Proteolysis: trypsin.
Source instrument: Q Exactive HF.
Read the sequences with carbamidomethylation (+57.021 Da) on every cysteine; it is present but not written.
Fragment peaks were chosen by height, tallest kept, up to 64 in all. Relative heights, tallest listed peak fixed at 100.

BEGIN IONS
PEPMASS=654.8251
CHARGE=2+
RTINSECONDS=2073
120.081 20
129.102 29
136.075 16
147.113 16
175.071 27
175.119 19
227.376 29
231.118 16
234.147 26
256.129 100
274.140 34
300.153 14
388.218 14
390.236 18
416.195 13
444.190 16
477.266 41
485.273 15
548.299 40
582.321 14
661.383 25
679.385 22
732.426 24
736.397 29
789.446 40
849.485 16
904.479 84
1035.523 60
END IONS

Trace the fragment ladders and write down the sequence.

Precursor neutral mass is 1307.636 Da (m/z 654.8251, charge state 2+).

The y-ion series, read from the C-terminus, with a start of 19.018 (water plus a proton):
y1 147.113: +128.095 = K
y2 234.147: +87.034 = S
y(n) 390.236: +156.089 = a mass that would fit R, or G + V
y(n) 477.266: +87.030 = S
y(n) 548.299: +71.033 = A
y(n) 661.383: +113.084 = L/I
y(n) 732.426: +71.043 = A
y(n) 789.446: +57.020 = G
y(n) 904.479: +115.033 = D
y(n) 1035.523: +131.044 = M
From the last y ion up to MH+: 273.12 = a mass that would fit C(+57.02) + L/I, or S + W

With a proton (1.007) as the starting point, the b ladder from the N-terminus reads:
b2 175.071: +174.064 = perhaps S + S
b3 274.140: +99.069 = V

Reading, N- to C-terminus: [174.064]VMDGALAS[156.089]SK (unresolved stretches are given as masses). Read L as L or I.

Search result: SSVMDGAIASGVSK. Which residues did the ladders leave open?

SS accounts for the 174.064 gap (calc. 174.064).
GV accounts for the 156.089 gap (calc. 156.090).
Whole peptide: calculated 1307.639 Da, measured 1307.636.

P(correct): 99%
Fragment annotation: y1-H2O (129.102), y1 (147.113), b2 (175.071), VM internal (231.118), y2 (234.147), b3-H2O (256.129), b3 (274.140), y4 (390.236), y5 (477.266), y6 (548.299), y7 (661.383), y8 (732.426), y9 (789.446), y10 (904.479), y11 (1035.523)